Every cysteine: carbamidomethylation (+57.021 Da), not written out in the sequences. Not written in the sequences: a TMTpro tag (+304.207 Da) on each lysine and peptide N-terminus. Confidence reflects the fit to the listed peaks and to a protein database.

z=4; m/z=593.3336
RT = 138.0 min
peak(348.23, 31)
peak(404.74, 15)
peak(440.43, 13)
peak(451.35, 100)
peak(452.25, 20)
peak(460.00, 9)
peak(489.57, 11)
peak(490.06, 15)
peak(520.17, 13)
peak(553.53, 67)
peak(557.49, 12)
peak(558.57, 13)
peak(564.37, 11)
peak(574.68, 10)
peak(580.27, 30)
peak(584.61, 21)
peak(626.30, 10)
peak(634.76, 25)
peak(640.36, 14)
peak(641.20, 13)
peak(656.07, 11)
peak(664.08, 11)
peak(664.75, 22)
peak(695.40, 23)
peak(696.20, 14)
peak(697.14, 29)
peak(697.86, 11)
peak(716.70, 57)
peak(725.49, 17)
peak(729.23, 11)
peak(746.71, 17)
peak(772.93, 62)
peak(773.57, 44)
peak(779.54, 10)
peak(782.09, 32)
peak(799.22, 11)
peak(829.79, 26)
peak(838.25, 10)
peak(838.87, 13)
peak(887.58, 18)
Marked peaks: 451.35: y(1) | 580.27: y(2) | 695.40: y(3) | 348.23: y(3)^2 | 746.71: y(11)^2 | 640.36: b(8)^2 | 697.14: b(9)^2 | 725.49: b(10)^2 | 782.09: b(11)^2 | 838.87: b(12)^2 | 716.70: b(10)-H2O^2 | 772.93: b(11)-H2O^2 | 440.43: a(1) or b(4)^2 | 452.25: y(1) iso1
Top candidate: YFYTGTEILGLIDEK
Confidence: 0.90
Mods: only the fixed ones; Chemical formula: C99[13C]14H174N18[15N]4O32; Monoisotopic mass: 2369.3016 Da; Precursor mass error: +1.6 ppm; Share of listed intensity explained: 51%; Protein: Spectrin beta chain, erythrocytic (Sptb, P15508); Measured neutral mass: 2369.305 Da

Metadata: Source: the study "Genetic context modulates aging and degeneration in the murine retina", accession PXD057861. Source organism: Mus musculus. Sample details: material: retina; mixed conditions: nine mouse strains at 4, 12 and 18 months, both sexes, plus pooled carrier channel. Proteolysis was carried out with trypsin. MS/MS on Orbitrap Eclipse, fragmentation by CID. MS2 resolution: low (0.5 m/z tolerance).